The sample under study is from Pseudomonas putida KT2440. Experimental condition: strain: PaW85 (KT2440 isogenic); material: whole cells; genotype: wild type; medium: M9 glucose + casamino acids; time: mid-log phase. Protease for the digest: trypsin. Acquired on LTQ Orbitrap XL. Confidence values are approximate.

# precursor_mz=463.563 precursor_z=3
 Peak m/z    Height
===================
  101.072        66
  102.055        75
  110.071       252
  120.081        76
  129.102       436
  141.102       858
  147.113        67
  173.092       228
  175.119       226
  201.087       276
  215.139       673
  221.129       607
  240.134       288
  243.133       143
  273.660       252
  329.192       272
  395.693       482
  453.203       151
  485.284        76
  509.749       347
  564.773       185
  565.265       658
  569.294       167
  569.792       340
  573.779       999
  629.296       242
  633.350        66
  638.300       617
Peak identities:
101.07	immonium Q
102.06	immonium E
175.12	y1
215.14	a2
243.13	b2
273.66	y4 2+
395.69	y6 2+
453.20	y7 2+
509.75	y8 2+
564.77	y9-H2O 2+
565.27	y9-NH3 2+
573.78	y9 2+
629.30	y10-H2O 2+
638.30	y10 2+
Peptide call: LEQLDEDSQRR (secure)
Monoisotopic mass: 1387.6692 Da
Bond coverage: 7 of 10
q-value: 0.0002
Organism: Pseudomonas putida
Precursor neutral mass: 1387.667 Da
Order taken from the database: E6-D7, S8-R10